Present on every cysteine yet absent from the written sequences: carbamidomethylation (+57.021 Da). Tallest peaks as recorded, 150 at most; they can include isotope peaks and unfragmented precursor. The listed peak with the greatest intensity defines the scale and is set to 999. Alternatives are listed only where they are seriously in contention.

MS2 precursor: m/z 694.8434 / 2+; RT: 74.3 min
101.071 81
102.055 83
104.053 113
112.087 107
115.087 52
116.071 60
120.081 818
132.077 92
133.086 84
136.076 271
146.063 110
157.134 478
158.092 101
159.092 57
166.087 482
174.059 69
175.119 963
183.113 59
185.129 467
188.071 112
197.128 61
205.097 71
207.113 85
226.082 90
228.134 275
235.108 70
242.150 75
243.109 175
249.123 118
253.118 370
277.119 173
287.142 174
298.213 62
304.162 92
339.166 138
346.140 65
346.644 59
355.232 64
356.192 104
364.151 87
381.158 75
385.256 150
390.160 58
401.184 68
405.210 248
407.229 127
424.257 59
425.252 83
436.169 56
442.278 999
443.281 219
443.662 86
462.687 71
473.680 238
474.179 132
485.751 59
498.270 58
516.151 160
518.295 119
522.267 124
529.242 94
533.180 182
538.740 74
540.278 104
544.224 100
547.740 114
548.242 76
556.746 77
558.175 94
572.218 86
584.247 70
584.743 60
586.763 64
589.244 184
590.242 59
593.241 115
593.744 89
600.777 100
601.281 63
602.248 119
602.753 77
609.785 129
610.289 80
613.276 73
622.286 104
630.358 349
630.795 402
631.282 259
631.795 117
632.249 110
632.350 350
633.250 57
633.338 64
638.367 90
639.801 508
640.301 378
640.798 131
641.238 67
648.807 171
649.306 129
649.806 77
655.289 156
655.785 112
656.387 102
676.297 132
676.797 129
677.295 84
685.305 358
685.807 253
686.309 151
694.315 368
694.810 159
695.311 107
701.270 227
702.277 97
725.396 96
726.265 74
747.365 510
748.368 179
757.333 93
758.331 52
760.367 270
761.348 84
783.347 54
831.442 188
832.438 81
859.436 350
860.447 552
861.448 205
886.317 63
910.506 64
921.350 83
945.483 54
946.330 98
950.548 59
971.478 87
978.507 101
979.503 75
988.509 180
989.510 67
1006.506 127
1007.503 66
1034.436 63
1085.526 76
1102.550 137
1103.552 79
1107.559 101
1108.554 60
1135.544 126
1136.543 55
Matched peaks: 175.119 y1 +R, 304.162 y2 +E, 405.210 y3 +T, 518.295 y4 +L, 747.365 y6 +DN, 860.447 y7 +L, 988.509 y8 +Q, 1102.550 y9 +N, 174.059 b1 +[+42.0106]-M, 287.142 b2 +L, 401.184 b3 +N, 529.242 b4 +Q, 1085.526 b9, 158.092 y1-17, 971.478 y8-17, 485.751 y8-18(2+), 146.063 a1, 356.192 int LNQ, 101.071 Q immonium, 102.055 E immonium, 104.053 M immonium, 112.087 R-17 immonium, 748.368 y6 isotope, 861.448 y7 isotope, 989.510 y8 isotope, 1103.552 y9 isotope
Assignment: [+42.0106]-MLNQLDNLTER
Confidence: secure, 99%
Monoisotopic mass: 1387.6766 Da; Cleavages seen: 9 of 10; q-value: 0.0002; Neutral mass: 1387.672 Da

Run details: Digestion: trypsin. The fragmentation method was HCD, and the measurements were made on Q Exactive HF.